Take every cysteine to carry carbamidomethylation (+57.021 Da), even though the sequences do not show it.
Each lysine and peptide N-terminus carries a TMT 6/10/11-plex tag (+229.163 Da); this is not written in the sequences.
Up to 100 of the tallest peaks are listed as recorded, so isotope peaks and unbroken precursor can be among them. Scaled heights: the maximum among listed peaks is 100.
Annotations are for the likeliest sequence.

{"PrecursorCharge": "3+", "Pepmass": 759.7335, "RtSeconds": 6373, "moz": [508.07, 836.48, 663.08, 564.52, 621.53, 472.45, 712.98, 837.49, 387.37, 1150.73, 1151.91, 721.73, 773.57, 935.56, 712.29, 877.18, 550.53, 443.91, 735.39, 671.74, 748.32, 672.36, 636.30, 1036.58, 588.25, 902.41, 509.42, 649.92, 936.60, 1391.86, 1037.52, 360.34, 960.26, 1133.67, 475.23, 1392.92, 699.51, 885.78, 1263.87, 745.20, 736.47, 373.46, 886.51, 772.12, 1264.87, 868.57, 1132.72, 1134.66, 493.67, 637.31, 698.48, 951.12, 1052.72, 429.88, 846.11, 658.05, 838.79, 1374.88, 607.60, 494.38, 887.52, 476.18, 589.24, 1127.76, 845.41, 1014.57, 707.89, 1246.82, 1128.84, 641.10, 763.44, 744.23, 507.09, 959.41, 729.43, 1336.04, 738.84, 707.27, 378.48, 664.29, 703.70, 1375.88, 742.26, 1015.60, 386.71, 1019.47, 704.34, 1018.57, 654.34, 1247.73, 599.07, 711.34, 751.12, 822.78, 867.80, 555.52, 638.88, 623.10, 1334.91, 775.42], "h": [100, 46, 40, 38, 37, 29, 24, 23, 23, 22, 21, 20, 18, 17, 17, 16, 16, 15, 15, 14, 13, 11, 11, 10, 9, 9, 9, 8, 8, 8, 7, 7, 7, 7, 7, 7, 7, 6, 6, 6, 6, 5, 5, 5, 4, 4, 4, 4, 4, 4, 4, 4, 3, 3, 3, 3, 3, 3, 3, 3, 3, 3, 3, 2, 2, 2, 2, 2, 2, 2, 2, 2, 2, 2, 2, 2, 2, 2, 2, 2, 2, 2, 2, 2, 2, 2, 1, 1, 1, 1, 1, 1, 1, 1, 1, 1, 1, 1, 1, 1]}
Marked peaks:
m/z 360.34: y3
m/z 475.23: y4
m/z 588.25: y5
m/z 735.39: y6
m/z 836.48: y7
m/z 935.56: y8
m/z 1036.58: y9
m/z 1150.73: y10
m/z 1263.87: y11
m/z 1391.86: y13
m/z 885.78: y16²⁺
m/z 636.30: b3
m/z 773.57: b4
m/z 387.37: b4²⁺
m/z 886.51: b5
m/z 443.91: b5²⁺
m/z 472.45: b6²⁺
m/z 1014.57: b7
m/z 1127.76: b8
m/z 564.52: b8²⁺
m/z 621.53: b9²⁺
m/z 671.74: b10²⁺
m/z 721.73: b11²⁺
m/z 772.12: b12²⁺
m/z 845.41: b13²⁺
m/z 902.41: b14²⁺
m/z 868.57: b5-H2O
m/z 663.08: b10-H2O²⁺
m/z 508.07: b7²⁺ or b2
m/z 476.18: y4 iso1
m/z 589.24: y5 iso1
m/z 637.31: b3 iso1
m/z 736.47: y6 iso1
m/z 837.49: y7 iso1
m/z 887.52: b5 iso1
m/z 936.60: y8 iso1
m/z 1015.60: b7 iso1
m/z 1037.52: y9 iso1
m/z 1264.87: y11 iso1
m/z 1392.92: y13 iso1
Shortlist: {"YDQHLGAINTVTFIDNAR": 0.99}
PTMs: only the fixed ones | Monoisotopic mass: 2276.1752 Da | Precursor mass error: +1.5 ppm | Matched intensity: 69% | Cleavages seen: 14 of 17 | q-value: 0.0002 | Protein match: Pre-mRNA-processing factor 17 (PAPYR_11508, A0ABQ8U971) | Location: 501-518 | Species: Paratrimastix pyriformis | Neutral mass: 2276.179 Da

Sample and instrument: The biological source of the sample is Paratrimastix pyriformis. The sample: material: cells; tmt channels: differential centrifugation subcellular fractions (LOPIT). The peptides come from proteins digested with trypsin. Mass spectrometer: Orbitrap Fusion. Fragmentation method: CID. The fragment scans are low resolution (about ±0.5 m/z).